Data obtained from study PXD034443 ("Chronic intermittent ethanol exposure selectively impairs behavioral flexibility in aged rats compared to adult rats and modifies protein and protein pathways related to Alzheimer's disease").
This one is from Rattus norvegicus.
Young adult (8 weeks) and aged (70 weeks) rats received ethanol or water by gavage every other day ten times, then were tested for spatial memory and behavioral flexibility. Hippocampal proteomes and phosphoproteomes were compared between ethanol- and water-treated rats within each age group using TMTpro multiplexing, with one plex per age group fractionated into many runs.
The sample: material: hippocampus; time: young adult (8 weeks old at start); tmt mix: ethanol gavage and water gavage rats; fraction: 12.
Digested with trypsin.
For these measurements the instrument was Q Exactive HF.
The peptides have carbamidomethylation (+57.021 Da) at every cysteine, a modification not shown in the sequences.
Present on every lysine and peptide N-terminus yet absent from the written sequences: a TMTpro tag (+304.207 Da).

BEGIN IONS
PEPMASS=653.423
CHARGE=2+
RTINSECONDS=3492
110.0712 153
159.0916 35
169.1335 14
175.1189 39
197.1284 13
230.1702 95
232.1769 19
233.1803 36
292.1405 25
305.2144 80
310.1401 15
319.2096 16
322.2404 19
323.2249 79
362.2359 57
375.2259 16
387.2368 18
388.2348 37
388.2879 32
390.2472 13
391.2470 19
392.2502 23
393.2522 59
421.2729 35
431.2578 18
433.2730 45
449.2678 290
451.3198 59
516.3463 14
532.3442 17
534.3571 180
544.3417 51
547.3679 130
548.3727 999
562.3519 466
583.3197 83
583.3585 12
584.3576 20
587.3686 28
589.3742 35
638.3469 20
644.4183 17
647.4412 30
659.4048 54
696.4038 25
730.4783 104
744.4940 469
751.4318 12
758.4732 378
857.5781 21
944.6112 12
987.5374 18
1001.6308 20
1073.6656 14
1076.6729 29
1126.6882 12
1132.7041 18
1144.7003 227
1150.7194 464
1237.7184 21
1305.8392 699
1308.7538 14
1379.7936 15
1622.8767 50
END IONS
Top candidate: GSIPVPK (99%)
Mods: only the fixed ones
Calculated monoisotopic mass: 1304.8313 Da
Matched intensity: 66%
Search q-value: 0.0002
Source protein: Prickle planar cell polarity protein 2 (Prickle2, A0ABK0LLG8)
Residues: 496-502
Species: Rattus norvegicus
Measured neutral mass: 1304.831 Da
Order taken from the database: none
Fragment matches: PV-CO internal 169.13 | PV internal 197.13 | cleaved tag 305.21 | b1 362.24 | a2 421.27 | b2-H2O 431.26 | b2 449.27 | y1 451.32 | a3 534.36 | b3-H2O 544.34 | y2 548.37 | b3 562.35 | parent-H2O 2+ 644.42 | y3 647.44 | b4 659.40 | a5 730.48 | y4 744.49 | b5 758.47 | y5 857.58 | y6 944.61 | parent 1305.84